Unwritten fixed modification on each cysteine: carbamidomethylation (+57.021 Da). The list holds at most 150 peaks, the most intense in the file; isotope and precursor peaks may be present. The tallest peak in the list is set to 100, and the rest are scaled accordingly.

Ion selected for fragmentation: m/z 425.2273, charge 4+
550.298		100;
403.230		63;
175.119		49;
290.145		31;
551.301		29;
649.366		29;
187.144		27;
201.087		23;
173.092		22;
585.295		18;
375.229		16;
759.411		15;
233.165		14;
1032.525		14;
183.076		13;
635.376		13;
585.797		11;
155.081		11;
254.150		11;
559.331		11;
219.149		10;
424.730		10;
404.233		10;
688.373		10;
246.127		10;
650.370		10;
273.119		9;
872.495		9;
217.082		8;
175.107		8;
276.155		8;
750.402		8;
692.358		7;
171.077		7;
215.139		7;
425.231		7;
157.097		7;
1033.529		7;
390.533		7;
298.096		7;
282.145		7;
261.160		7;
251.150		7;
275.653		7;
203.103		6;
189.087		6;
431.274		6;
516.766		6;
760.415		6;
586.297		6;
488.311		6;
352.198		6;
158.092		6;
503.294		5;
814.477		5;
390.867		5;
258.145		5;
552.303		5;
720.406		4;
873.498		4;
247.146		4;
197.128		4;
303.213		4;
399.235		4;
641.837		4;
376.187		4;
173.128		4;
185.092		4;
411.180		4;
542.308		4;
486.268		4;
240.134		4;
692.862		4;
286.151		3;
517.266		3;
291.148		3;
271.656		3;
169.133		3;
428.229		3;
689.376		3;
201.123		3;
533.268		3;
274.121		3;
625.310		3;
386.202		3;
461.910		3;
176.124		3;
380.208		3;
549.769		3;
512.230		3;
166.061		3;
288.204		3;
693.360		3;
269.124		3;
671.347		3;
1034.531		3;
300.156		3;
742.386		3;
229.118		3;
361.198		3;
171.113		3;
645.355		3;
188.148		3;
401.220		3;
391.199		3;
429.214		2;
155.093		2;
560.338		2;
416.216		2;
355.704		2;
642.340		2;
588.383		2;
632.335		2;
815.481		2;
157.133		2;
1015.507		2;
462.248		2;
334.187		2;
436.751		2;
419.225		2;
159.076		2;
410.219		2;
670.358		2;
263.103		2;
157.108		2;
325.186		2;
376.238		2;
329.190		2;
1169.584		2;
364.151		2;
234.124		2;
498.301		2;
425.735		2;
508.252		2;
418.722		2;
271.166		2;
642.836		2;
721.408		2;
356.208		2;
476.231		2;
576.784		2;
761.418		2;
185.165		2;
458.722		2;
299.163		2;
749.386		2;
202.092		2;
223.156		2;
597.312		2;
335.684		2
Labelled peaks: 157.11 is y1-H2O, 157.13 is a2, 158.09 is y1-NH3, 175.12 is y1, 176.12 is y1 13C, 273.12 is y2-NH3, 274.12 is y2-NH3 13C, 275.65 is y4++, 282.15 is b3-H2O, 290.15 is y2, 291.15 is y2 13C, 300.16 is b3, 376.19 is internal-FLD, 386.20 is y3-NH3, 403.23 is y3, 404.23 is y3 13C, 425.23 is precursor++++, 533.27 is y4-NH3, 550.30 is y4, 551.30 is y4 13C, 552.30 is y4 13C2
Peptide: ALDKAEALHQAFLDR
ID confidence: 0.90
Elemental formula: C75H120N22O23
Calculated mass: 1696.8897 Da
Mass error: -5.6 ppm
Share of listed intensity explained: 34%
Bonds covered: 5 of 14
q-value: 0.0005
Protein match: site-specific DNA-methyltransferase (adenine-specific) (SPO1926, Q5LS45)
Residues: 360-374
Protein's organism: Ruegeria pomeroyi
Precursor neutral mass: 1696.880 Da
Order not shown by the fragments: A1-D3, K4-A11

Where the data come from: Species listed for the study: Alteromonas macleodii and Ruegeria pomeroyi DSS-3. Recorded for this sample: strain: DSS-3; material: cells; medium: glucose + acetate. The peptides come from proteins digested with trypsin. MS used: Orbitrap Fusion.